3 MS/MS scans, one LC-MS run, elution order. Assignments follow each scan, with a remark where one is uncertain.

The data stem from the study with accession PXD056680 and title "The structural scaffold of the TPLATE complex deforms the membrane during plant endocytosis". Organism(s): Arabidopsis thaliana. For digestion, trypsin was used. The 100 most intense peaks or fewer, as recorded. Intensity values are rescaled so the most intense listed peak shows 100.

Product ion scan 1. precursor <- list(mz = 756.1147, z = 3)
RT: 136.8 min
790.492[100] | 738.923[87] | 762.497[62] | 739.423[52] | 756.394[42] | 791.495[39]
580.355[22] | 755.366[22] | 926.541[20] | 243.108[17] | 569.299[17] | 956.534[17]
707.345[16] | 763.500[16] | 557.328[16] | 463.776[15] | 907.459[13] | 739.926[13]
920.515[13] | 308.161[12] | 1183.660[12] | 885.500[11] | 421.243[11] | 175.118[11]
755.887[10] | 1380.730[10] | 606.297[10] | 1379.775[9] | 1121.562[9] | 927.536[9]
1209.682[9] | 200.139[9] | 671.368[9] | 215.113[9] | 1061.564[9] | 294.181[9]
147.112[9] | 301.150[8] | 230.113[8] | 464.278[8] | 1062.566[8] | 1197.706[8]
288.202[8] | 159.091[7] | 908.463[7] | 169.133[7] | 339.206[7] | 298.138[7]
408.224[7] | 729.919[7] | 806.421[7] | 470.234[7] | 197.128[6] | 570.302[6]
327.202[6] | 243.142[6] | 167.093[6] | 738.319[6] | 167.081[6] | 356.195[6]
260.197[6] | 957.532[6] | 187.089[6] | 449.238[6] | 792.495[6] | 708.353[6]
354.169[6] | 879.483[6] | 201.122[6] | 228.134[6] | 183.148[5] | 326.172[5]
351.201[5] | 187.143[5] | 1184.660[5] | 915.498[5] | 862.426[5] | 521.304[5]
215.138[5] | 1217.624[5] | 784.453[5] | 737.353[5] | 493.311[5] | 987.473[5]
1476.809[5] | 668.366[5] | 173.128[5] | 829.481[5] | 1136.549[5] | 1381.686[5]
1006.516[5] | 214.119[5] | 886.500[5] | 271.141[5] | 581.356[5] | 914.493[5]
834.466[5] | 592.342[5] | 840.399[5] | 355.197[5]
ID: [Carbamidomethyl]-RPLGVPIPPVGGIATLNPAELK, medium
Explained peaks:
147.112,y1
214.119,int(VGG)
228.134,int(GGI)
260.197,y2
294.181,int(PPV)
298.138,int(PAE)
327.202,int(VGGI)
339.206,b6 2+
351.201,int(PPVG)
408.224,int(PPVGG)
521.304,int(PPVGGI)
557.328,y5
580.355,b5
581.356,b5 M+1
592.342,y12 2+
671.368,y6
729.919,y15-H2O 2+
738.923,y15 2+
739.423,y15 2+ M+1
739.926,y15 2+ M+2
762.497,a7
763.500,a7 M+1
784.453,y7
790.492,b7
791.495,b7 M+1
792.495,b7 M+2
885.500,y8
886.500,y8 M+1
956.534,y9
957.532,y9 M+1
1183.660,y12
1184.660,y12 M+1
1197.706,b12
1379.775,y14

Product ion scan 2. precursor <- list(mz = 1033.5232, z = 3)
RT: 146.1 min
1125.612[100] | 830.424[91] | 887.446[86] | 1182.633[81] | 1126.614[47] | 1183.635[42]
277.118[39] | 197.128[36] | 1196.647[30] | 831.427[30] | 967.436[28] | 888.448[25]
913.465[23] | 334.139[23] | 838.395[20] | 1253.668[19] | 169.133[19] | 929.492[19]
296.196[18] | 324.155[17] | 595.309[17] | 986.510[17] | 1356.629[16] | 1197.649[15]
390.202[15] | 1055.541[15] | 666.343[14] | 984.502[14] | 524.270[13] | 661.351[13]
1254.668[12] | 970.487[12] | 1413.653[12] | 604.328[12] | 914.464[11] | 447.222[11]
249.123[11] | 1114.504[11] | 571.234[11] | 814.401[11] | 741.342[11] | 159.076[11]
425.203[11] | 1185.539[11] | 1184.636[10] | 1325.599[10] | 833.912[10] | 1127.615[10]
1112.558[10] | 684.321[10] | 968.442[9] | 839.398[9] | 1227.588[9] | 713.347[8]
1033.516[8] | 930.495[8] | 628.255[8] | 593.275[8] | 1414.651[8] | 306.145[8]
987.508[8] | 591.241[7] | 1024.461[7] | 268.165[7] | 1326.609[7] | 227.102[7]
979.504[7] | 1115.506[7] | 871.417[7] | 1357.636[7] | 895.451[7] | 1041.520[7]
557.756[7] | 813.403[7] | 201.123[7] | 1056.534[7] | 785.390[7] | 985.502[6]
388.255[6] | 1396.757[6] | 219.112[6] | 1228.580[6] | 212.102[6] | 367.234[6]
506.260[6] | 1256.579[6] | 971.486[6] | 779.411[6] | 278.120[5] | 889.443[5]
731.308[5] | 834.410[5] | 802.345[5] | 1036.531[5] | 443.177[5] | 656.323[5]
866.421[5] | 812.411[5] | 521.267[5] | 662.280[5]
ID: no peptide assigned

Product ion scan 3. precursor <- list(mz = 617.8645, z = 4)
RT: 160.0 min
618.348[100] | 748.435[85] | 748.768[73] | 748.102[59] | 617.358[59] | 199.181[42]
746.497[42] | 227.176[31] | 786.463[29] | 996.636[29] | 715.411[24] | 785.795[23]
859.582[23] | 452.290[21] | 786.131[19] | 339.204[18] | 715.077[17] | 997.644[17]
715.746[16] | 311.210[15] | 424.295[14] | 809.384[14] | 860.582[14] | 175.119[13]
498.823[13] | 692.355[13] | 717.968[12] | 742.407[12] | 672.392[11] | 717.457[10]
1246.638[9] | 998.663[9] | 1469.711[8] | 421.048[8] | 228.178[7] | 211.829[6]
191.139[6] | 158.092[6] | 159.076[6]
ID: ILVEEGH[Carbamidomethyl]SIPNLIHIFLLVVR, very low; alternatively ILVEE[Carbamidomethyl]GHSIPNLIHIFLLVVR, very low; alternatively ILVE[Carbamidomethyl]EGHSIPNLIHIFLLVVR, very low
The fragments leave the site open.
Explained peaks (top candidate):
158.092,y1-NH3
175.119,y1
199.181,a2
227.176,b2
228.178,b2 M+1
498.823,y8 2+
715.077,y18 3+
715.411,y18 3+ M+1
715.746,y18 3+ M+2
717.457,y12 2+
746.497,y6
748.102,y19 3+
748.435,y19 3+ M+1
748.768,y19 3+ M+2
785.795,y20 3+
786.131,y20 3+ M+1
786.463,y20 3+ M+2
859.582,y7
860.582,y7 M+1
996.636,y8
997.644,y8 M+1
1246.638,b11